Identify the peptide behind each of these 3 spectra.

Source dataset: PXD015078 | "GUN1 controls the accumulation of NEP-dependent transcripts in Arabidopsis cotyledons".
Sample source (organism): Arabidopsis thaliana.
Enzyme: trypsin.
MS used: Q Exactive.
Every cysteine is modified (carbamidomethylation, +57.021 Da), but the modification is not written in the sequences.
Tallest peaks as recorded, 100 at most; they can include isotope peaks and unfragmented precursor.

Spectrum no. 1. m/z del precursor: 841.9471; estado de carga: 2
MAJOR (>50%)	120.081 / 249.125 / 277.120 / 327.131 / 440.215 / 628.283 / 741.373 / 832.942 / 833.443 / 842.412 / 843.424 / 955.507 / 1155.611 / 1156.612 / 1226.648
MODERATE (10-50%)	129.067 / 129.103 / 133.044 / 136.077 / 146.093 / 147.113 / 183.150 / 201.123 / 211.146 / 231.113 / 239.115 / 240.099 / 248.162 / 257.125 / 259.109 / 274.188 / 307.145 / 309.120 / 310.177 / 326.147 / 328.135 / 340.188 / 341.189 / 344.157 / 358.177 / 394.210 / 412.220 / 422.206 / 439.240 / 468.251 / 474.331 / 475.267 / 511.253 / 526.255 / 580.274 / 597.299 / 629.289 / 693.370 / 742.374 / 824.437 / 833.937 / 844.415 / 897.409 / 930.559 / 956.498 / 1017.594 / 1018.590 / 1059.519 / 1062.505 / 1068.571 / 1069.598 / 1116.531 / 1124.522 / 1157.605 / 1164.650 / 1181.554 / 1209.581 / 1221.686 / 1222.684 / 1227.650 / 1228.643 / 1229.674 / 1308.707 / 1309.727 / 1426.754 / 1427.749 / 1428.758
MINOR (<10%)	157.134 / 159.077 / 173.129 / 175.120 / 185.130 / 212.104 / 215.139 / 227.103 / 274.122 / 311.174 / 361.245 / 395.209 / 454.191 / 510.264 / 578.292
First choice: QQSLASLLTLCSAYK (firm)
Calculated mass: 1681.8709 Da | Mass error: +5.2 ppm | Cleavages seen: 11 of 14 | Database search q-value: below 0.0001
Fragment ions:
- y1-H2O, 129.103
- imm C(cam), 133.044
- imm Y, 136.077
- y1, 147.113
- int LA-CO, 157.134
- int AS, 159.077
- int SL-CO, 173.129
- int LA, 185.130
- int SL, 201.123
- int LT, 215.139
- b2-H2O, 239.115
- b2-NH3, 240.099
- b2, 257.125
- int LC, 274.122
- y2, 310.177
- b3-H2O, 326.147
- b3-NH3, 327.131
- b3-NH3 isotope, 328.135
- b3, 344.157
- b4-NH3, 440.215
- y4, 468.251
- b5-H2O, 510.264
- b5-NH3, 511.253
- b6-H2O, 597.299
- y5, 628.283
- y5 isotope, 629.289
- y6, 741.373
- y6 isotope, 742.374
- b8-NH3, 824.437
- precursor-H2O(2+), 832.942
- precursor-NH3(2+), 833.443
- precursor-NH3(2+) isotope, 833.937
- y8, 955.507
- y9, 1068.571
- y10, 1155.611
- y10 isotope, 1156.612
- y11, 1226.648
- y11 isotope, 1227.650
- y11 2nd isotope, 1228.643
- y13, 1426.754
- y13 isotope, 1427.749
- y13 2nd isotope, 1428.758

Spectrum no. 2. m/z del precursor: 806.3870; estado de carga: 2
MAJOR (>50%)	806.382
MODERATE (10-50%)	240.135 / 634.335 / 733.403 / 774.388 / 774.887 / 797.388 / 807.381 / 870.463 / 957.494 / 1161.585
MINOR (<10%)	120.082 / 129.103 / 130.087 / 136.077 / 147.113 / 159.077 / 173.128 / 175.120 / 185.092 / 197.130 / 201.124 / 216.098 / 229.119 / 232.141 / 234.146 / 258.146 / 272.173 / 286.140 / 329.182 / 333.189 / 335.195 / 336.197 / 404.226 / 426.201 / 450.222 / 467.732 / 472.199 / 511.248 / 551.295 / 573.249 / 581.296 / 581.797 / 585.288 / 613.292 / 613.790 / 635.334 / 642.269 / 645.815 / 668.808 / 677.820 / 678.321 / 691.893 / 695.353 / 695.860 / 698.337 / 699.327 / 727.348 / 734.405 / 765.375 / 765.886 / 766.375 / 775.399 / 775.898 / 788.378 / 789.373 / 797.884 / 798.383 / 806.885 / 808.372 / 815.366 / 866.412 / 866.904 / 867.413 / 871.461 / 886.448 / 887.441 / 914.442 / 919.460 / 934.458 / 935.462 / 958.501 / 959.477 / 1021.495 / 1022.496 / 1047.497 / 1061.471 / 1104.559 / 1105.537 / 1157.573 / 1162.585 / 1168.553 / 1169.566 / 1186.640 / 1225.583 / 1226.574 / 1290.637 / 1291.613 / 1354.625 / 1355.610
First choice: GTVEGFSHVM(+15.99)FATGR (firm)
Calculated mass: 1610.7511 Da | Mass error: +5.2 ppm | Cleavages seen: 13 of 14 | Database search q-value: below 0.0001
Fragment ions:
- imm F, 120.082
- b2, 159.077
- y1, 175.120
- y2, 232.141
- b3-H2O, 240.135
- b3, 258.146
- int VEG, 286.140
- y3, 333.189
- y4, 404.226
- b5-H2O, 426.201
- y8(2+), 467.732
- y9(2+), 511.248
- y5, 551.295
- y11-CH4SO(2+), 581.296
- y11-CH4SO(2+) isotope, 581.797
- y11(2+), 613.292
- y11(2+) isotope, 613.790
- y6-CH4SO, 634.335
- y6-CH4SO isotope, 635.334
- y12-CH4SO(2+), 645.815
- y12-H2O(2+), 668.808
- y12(2+), 677.820
- b7, 678.321
- y13-CH4SO(2+), 695.353
- y13-CH4SO(2+) isotope, 695.860
- y6, 698.337
- y13(2+), 727.348
- y7-CH4SO, 733.403
- y7-CH4SO isotope, 734.405
- precursor-CH4SO(2+), 774.388
- precursor-CH4SO(2+) isotope, 774.887
- y7, 797.388
- precursor(2+), 806.382
- precursor(2+) isotope, 806.885
- b8, 815.366
- y8-CH4SO, 870.463
- y8-CH4SO isotope, 871.461
- a9, 886.448
- b9, 914.442
- y8, 934.458
- y8 isotope, 935.462
- y9-CH4SO, 957.494
- y9-CH4SO isotope, 958.501
- y9, 1021.495
- y9 isotope, 1022.496
- b10, 1061.471
- y10-CH4SO, 1104.559
- y11-CH4SO, 1161.585
- y11-CH4SO isotope, 1162.585
- y10, 1168.553
- y10 isotope, 1169.566
- y11, 1225.583
- y12, 1354.625

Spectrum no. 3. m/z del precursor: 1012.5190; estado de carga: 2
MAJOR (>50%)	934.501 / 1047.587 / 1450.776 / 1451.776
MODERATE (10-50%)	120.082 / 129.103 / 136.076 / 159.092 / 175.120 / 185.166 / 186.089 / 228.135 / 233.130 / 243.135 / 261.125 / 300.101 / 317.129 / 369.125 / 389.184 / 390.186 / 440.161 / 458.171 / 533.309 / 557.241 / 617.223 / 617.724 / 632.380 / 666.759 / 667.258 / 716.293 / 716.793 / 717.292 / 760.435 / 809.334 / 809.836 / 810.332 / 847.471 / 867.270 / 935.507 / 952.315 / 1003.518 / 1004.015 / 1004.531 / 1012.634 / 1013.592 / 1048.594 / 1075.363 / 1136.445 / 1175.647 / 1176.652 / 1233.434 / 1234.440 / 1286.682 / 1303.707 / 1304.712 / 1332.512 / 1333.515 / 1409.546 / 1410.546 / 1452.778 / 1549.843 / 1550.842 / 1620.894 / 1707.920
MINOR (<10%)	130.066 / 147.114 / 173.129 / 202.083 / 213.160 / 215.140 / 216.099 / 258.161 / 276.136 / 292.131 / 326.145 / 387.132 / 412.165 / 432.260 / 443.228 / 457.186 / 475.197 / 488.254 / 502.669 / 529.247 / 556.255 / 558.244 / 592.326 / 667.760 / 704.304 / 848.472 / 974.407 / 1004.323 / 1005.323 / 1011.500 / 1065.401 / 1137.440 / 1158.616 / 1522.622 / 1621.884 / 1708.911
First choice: QGMSAVFQQLSSGAVTSGLR (firm)
Calculated mass: 2023.0157 Da | Mass error: +3.8 ppm | Cleavages seen: 15 of 19 | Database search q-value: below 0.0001
Fragment ions:
- imm F, 120.082
- y1, 175.120
- b2, 186.089
- int SGA, 216.099
- int GAV, 228.135
- int FQ, 276.136
- b3-NH3, 300.101
- b3, 317.129
- b4-NH3, 387.132
- y4, 432.260
- b5-H2O, 457.186
- b5-NH3, 458.171
- b5, 475.197
- y5, 533.309
- b6-H2O, 556.255
- b6-NH3, 557.241
- b6-NH3 isotope, 558.244
- y6, 632.380
- y8, 760.435
- y9, 847.471
- y9 isotope, 848.472
- y10, 934.501
- y10 isotope, 935.507
- precursor-H2O(2+), 1003.518
- precursor-H2O(2+) isotope, 1004.015
- y11, 1047.587
- y11 isotope, 1048.594
- y12-NH3, 1158.616
- y12, 1175.647
- y12 isotope, 1176.652
- y13-NH3, 1286.682
- y13, 1303.707
- y13 isotope, 1304.712
- y14, 1450.776
- y14 isotope, 1451.776
- y14 2nd isotope, 1452.778
- y15, 1549.843
- y15 isotope, 1550.842
- y16, 1620.894
- y16 isotope, 1621.884
- y17, 1707.920
- y17 isotope, 1708.911